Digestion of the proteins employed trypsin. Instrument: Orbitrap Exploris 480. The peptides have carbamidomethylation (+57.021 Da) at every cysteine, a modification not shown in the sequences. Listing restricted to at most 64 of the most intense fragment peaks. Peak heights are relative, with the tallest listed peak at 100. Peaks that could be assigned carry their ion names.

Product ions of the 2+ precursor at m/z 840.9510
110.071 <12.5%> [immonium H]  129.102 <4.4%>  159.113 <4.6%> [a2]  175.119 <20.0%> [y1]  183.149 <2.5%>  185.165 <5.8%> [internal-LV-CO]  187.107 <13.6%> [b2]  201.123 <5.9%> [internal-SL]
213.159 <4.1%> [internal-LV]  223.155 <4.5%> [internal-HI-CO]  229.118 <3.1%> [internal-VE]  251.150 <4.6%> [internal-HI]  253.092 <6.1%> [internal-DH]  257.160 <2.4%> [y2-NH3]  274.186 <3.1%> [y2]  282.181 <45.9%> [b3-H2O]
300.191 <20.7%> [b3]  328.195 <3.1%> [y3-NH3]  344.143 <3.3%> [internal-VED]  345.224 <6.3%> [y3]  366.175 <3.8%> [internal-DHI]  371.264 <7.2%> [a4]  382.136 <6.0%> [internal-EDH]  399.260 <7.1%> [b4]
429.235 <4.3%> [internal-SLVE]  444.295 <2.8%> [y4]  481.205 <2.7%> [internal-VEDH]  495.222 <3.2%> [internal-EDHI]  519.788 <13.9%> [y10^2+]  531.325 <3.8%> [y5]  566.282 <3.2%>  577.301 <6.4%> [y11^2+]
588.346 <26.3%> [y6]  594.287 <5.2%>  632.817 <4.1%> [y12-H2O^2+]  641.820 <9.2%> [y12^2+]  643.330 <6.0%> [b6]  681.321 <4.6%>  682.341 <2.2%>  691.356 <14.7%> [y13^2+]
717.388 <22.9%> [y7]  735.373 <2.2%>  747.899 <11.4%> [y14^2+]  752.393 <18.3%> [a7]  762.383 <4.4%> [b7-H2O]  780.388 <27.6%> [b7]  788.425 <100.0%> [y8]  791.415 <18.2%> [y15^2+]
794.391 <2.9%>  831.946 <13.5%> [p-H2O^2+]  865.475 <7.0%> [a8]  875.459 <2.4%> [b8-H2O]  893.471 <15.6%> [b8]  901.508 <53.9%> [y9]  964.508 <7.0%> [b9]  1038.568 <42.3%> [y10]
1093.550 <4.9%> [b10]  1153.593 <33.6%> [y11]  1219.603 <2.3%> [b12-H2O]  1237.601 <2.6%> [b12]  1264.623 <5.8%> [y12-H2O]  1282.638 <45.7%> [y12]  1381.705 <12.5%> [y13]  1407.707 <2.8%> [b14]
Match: VSLVEDHIAEGSVAVR
Posterior probability: 0.99
PTMs: none
Theoretical neutral mass: 1679.8842 Da
Mass error: +1.9 ppm
Explained intensity: 96%
Backbone bonds with an ion: 15 of 15
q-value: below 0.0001
Order not shown by the fragments: none